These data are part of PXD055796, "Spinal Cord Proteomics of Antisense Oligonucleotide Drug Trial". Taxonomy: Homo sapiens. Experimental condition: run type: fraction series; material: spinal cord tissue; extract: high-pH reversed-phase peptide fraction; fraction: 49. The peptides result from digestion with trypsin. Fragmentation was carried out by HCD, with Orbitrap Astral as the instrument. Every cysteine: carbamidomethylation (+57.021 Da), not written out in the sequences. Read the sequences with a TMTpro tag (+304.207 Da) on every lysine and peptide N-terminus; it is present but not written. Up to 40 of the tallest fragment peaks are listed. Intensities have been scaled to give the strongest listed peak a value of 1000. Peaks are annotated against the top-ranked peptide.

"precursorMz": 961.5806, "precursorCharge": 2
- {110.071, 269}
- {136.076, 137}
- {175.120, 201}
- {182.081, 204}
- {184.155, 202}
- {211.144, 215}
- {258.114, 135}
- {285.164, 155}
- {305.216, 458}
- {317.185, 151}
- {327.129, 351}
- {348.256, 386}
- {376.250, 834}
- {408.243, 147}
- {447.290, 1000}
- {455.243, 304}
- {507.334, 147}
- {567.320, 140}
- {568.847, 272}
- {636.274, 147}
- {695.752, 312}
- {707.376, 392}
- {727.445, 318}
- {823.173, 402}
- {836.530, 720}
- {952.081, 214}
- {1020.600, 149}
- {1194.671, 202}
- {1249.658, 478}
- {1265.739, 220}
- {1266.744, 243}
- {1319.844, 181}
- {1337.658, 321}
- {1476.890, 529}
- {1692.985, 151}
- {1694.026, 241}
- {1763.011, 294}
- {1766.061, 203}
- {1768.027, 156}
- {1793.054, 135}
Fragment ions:
ion	m/z
y1	175.12
cleaved tag	305.22
a1	348.26
b1	376.25
b2	447.29
y8	836.53
y12	1265.74
y12+i	1266.74
Top hit: AAPLQGMLPGLLAPLR (90%)
PTMs: only the fixed ones | Explained intensity: 35% | Cleavages seen: 5 of 15 | Source protein: Collagen alpha-3(VI) chain (COL6A3, P12111) | Position in protein: 610-625 | Observed mass: 1921.147 Da